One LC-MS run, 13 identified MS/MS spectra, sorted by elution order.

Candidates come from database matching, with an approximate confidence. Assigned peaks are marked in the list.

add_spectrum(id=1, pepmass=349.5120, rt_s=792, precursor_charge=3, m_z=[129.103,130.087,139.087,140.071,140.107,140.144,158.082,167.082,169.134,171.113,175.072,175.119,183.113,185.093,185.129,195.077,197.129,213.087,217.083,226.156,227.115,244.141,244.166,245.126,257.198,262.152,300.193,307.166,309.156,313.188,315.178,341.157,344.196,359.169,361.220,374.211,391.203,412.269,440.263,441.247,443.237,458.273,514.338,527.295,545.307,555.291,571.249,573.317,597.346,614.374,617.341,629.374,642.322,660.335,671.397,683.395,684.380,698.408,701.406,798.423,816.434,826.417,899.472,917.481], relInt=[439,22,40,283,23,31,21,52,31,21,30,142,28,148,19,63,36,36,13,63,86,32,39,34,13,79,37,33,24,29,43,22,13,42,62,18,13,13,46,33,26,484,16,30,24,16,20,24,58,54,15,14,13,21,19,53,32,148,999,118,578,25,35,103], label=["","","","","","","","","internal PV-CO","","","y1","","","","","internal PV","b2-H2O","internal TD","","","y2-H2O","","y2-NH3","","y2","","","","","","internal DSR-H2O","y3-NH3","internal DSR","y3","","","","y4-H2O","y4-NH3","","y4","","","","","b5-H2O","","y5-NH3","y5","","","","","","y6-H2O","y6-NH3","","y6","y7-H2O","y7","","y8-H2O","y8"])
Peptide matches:
#1 ETDSRPVSR - 0.99
PTMs: none
Error: -1.0 ppm
Cleavages seen: 8 of 8
Observed mass: 1045.514 Da

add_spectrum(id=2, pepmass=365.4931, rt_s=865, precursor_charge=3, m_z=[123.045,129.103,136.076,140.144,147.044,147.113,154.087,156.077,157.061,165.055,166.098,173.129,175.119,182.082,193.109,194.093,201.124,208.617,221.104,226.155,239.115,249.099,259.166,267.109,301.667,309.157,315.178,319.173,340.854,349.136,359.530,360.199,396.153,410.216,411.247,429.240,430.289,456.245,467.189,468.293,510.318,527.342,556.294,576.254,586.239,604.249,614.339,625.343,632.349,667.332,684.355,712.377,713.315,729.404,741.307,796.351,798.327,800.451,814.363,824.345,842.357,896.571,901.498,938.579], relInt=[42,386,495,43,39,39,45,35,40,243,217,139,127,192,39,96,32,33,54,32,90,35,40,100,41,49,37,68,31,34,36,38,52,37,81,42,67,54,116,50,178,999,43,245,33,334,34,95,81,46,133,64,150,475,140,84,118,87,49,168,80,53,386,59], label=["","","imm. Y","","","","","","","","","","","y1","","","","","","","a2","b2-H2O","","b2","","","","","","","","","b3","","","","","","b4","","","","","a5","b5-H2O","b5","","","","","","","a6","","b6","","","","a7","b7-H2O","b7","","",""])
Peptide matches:
#1 HEEAHHTAY - 0.99
PTMs: none
Error: -0.2 ppm
Cleavages seen: 7 of 8
Observed mass: 1093.457 Da

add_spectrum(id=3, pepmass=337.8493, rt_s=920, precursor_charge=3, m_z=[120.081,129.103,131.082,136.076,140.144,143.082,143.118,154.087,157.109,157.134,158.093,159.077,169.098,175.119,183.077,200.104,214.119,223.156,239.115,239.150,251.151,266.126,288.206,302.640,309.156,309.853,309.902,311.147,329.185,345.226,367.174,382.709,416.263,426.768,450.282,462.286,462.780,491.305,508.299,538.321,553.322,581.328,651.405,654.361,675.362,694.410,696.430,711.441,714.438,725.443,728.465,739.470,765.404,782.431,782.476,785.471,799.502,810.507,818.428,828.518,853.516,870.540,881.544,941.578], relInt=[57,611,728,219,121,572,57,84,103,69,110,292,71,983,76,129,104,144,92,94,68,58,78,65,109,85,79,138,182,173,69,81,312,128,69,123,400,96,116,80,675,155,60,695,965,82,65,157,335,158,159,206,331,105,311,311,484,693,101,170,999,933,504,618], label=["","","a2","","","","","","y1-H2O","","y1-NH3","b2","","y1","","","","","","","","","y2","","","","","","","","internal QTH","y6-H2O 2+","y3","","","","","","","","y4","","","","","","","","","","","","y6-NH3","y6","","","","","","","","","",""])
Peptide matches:
#1 SAAQTHQLR - 0.99
PTMs: none
Error: +0.3 ppm
Cleavages seen: 6 of 8
Observed mass: 1010.526 Da

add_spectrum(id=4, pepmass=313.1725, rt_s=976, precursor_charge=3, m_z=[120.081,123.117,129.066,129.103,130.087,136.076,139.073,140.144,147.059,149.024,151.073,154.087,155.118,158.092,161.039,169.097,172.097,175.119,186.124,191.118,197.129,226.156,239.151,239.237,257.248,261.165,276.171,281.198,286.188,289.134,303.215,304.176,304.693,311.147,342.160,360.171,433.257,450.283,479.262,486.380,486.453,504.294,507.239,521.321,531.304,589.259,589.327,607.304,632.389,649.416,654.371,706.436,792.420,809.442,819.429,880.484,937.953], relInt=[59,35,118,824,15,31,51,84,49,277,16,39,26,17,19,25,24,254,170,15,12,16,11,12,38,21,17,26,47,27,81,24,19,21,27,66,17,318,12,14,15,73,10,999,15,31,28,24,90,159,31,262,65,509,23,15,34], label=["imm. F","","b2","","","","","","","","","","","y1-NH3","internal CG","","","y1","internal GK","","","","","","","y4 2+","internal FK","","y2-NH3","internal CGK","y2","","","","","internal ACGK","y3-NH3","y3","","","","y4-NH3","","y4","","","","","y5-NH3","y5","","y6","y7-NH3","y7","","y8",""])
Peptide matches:
#1 GACGKAFKR - 0.99
PTMs: none
Error: -0.7 ppm
Cleavages seen: 8 of 8
Observed mass: 936.496 Da

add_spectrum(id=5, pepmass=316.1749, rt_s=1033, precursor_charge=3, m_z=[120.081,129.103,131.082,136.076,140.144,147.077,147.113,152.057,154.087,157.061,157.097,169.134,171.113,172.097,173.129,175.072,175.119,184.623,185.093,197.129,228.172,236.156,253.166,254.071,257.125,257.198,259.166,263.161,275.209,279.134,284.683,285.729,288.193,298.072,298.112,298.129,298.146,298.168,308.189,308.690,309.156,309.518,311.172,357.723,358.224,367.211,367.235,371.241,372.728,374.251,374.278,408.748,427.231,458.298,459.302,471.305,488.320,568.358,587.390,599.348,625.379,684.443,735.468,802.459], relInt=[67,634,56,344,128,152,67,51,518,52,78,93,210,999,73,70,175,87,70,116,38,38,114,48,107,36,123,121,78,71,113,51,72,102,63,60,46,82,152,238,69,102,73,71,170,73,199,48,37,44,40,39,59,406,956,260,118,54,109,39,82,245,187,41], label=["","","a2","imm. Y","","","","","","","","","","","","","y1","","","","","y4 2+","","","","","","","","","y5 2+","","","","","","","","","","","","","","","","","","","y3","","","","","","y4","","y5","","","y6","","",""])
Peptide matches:
#1 GTYGPPAKR - 0.90
PTMs: none
Error: -0.4 ppm
Cleavages seen: 5 of 8
Observed mass: 945.503 Da

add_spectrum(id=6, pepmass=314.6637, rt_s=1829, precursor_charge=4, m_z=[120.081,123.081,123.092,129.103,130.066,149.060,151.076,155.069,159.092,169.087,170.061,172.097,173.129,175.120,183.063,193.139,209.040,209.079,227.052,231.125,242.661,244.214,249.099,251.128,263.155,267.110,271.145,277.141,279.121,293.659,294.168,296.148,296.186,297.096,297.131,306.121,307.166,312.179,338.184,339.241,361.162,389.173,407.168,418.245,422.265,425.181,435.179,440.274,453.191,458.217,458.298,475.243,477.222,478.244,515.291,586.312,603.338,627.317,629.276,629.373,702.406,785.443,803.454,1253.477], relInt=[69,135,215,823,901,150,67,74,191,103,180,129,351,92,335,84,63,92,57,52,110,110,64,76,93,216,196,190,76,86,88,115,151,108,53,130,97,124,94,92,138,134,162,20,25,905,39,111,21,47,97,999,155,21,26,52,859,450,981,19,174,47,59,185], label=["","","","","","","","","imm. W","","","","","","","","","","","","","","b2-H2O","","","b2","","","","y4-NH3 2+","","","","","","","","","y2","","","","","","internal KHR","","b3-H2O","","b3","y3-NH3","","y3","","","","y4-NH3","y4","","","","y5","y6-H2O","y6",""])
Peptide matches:
#1 HEWTVKHRY - 0.99
PTMs: none
Error: -0.1 ppm
Cleavages seen: 6 of 8
Observed mass: 1254.626 Da

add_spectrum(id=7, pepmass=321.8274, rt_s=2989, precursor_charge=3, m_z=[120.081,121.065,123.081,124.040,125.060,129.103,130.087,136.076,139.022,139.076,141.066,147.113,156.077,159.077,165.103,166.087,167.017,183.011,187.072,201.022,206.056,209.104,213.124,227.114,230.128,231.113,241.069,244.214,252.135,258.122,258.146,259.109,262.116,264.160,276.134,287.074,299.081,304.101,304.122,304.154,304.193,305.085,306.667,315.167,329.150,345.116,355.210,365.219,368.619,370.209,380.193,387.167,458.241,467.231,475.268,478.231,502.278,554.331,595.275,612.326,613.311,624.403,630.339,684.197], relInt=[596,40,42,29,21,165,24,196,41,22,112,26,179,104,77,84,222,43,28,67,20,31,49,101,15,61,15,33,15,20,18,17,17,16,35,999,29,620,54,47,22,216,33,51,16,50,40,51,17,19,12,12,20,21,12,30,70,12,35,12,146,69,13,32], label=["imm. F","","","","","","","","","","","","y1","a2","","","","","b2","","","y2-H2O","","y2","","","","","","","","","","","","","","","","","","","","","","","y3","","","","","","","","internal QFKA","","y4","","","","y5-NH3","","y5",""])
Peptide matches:
#1 GEFQFKAH - 0.99
PTMs: none
Error: -0.7 ppm
Cleavages seen: 6 of 7
Observed mass: 962.460 Da

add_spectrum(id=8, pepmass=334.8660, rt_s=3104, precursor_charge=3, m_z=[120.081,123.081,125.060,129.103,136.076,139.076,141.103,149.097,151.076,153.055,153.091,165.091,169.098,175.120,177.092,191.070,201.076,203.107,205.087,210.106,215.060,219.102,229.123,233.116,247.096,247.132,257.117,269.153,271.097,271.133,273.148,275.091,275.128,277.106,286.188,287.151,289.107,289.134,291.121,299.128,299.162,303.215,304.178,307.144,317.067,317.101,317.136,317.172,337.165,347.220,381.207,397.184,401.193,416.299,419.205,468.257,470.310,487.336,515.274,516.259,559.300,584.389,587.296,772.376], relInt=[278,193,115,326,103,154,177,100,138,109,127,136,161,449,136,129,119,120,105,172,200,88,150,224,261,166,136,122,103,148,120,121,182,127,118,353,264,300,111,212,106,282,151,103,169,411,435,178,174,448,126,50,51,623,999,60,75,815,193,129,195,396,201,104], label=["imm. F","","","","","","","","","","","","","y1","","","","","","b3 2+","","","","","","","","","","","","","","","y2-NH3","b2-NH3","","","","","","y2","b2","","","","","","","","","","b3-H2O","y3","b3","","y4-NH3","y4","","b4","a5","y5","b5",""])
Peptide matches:
#1 FRDPALKR - 0.99
PTMs: none
Error: -0.9 ppm
Cleavages seen: 6 of 7
Observed mass: 1001.576 Da

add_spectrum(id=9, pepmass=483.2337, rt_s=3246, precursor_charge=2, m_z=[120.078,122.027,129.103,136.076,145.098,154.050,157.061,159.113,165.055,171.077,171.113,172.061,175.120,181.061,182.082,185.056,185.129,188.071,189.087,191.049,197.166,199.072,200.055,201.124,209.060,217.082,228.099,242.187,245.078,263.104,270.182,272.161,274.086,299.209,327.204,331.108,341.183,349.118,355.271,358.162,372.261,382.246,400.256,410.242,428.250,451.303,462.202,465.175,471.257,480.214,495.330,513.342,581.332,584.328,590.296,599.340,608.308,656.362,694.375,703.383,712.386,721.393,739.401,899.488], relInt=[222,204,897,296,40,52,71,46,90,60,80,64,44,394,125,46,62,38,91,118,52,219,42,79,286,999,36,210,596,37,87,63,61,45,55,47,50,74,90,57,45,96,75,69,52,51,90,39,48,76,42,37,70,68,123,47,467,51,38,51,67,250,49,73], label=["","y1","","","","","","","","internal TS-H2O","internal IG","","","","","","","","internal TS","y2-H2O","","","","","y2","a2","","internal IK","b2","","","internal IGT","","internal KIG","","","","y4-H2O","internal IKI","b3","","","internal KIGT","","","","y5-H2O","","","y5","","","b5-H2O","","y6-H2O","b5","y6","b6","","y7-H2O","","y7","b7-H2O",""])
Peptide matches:
#1 DEIKIGTSC - 0.99
PTMs: none
Error: -0.7 ppm
Cleavages seen: 7 of 8
Observed mass: 964.453 Da

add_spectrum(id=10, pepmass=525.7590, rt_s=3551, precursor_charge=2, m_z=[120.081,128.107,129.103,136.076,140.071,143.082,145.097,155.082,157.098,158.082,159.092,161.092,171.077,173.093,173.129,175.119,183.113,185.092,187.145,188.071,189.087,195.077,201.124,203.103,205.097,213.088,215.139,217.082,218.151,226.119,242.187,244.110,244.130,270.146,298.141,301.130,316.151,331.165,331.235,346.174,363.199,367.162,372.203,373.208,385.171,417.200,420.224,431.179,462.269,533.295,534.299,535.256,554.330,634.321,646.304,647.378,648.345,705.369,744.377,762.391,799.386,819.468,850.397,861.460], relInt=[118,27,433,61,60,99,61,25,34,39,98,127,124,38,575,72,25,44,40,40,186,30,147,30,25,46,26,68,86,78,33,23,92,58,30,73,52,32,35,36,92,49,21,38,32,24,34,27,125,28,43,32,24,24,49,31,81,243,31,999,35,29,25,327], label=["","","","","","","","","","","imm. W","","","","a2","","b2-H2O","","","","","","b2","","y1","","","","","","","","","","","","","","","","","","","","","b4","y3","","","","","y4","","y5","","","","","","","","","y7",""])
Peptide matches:
#1 TVTDVDKSW - 0.98
PTMs: none
Error: +0.5 ppm
Cleavages seen: 5 of 8
Observed mass: 1049.503 Da

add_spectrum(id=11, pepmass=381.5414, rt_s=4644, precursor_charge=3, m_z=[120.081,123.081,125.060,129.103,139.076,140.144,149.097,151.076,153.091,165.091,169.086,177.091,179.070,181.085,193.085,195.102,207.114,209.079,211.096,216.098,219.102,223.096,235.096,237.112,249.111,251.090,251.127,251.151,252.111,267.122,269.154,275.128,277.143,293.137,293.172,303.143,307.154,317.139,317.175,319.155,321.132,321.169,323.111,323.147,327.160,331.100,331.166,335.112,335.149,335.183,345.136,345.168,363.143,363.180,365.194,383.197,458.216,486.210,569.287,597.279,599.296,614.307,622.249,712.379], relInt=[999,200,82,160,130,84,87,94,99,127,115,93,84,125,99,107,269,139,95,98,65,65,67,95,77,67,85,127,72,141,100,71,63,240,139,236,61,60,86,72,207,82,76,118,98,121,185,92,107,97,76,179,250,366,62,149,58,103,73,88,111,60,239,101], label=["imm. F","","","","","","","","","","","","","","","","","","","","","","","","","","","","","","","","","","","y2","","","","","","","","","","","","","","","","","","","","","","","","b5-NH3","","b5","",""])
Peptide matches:
#1 KSFNHIIHF - 0.85
PTMs: none
Error: -0.8 ppm
Cleavages seen: 2 of 8
Observed mass: 1141.602 Da

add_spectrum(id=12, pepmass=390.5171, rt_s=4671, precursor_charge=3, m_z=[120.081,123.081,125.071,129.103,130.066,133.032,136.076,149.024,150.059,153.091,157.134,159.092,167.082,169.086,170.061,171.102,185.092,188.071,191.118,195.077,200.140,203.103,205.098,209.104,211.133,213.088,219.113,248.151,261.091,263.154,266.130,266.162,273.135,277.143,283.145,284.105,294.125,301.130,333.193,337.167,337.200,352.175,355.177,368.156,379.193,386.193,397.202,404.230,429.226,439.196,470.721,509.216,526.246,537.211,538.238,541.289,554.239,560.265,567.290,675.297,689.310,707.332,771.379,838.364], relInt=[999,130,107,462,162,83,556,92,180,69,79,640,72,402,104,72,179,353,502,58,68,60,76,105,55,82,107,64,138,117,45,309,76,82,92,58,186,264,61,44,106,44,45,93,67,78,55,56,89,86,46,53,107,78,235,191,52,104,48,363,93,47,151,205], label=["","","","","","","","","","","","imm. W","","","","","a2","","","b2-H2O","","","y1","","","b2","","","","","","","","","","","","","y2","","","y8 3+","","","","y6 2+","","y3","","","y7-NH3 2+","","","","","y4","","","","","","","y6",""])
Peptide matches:
#1 DPWTEHAKW - 0.99
PTMs: none
Error: -0.6 ppm
Cleavages seen: 7 of 8
Observed mass: 1168.529 Da

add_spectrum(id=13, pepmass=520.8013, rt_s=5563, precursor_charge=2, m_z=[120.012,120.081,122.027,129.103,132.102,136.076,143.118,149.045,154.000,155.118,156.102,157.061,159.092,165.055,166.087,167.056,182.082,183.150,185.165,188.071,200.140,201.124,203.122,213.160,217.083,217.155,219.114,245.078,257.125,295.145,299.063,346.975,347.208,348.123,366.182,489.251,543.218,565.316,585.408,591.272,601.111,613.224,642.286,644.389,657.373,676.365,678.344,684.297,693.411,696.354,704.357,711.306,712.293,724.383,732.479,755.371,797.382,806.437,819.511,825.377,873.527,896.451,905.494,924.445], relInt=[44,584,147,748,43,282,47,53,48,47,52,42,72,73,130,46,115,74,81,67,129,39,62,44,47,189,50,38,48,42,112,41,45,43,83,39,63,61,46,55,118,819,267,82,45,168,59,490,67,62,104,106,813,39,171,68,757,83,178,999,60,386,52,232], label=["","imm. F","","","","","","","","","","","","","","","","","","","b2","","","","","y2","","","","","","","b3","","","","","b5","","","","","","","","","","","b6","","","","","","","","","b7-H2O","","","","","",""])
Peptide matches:
#1 KAFFAKMVV - 0.90
PTMs: none
Error: -0.8 ppm
Cleavages seen: 5 of 8
Observed mass: 1039.588 Da

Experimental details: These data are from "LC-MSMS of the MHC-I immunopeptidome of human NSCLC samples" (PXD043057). Material from Homo sapiens was analysed. The sample: material: lung tumor tissue; clinical group: non-small cell lung carcinoma; extract: MHC class I immunoprecipitation (W6/32), eluted peptides. These peptides were analyzed without prior protease digestion. Data acquired on orbitrap.